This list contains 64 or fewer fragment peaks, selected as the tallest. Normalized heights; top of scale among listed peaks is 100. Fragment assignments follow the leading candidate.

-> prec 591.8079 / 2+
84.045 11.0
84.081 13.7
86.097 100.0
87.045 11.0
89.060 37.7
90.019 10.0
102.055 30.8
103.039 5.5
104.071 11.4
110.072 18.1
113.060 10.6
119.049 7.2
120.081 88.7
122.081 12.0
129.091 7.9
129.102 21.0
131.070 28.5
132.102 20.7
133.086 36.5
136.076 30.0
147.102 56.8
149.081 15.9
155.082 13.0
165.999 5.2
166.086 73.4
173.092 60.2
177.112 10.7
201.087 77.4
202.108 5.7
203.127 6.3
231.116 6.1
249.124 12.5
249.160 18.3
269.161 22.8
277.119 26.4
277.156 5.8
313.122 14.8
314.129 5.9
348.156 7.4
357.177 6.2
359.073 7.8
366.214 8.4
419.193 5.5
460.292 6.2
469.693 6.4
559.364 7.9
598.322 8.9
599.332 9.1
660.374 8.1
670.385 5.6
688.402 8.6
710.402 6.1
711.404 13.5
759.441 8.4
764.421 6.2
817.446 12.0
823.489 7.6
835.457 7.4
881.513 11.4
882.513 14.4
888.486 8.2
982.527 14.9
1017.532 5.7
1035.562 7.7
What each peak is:
ion	m/z
y1+ +F	166.086
y6+	764.421
y7+ +A	835.457
y8+ +F	982.527
b2+ +AE	201.087
b3+ +F	348.156
b4+ +A	419.193
b6+ +KL	660.374
b7+ +V	759.441
b8+ +E	888.486
b9+ +E	1017.532
y2-H2O+	277.119
y7-H2O+	817.446
a2+	173.092
internal FAKL	460.292
immonium E-H2O	84.045
immonium K-NH3	84.081
immonium L/I	86.097
immonium E	102.055
immonium F	120.081
Match: AEFAKLVEEF
How sure: high, 99%
Alternatives: none close
PTMs: none | Molecular formula: C56H83N11O17 | Mass error: +3.7 ppm | Intensity explained: 49% | Source protein: Midasin (MDN1, Q9NU22) | Residues: 2194-2203 | Order not fixed by the main ion series: A1-E2, K5-L6

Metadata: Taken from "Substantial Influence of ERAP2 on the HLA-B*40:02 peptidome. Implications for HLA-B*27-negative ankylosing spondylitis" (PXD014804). In terms of species, the sample is from Homo sapiens. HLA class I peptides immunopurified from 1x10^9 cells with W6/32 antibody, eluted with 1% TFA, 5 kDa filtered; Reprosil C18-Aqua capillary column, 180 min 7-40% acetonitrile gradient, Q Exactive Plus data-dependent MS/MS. Recorded for this sample: strain: HMy2.C1R transfected with HLA-B*40:02; material: B lymphoblastoid cells; extract: HLA class I-bound peptides (W6/32 immunoaffinity, acid elution). No protease was used to prepare these peptides. Frag. method: HCD.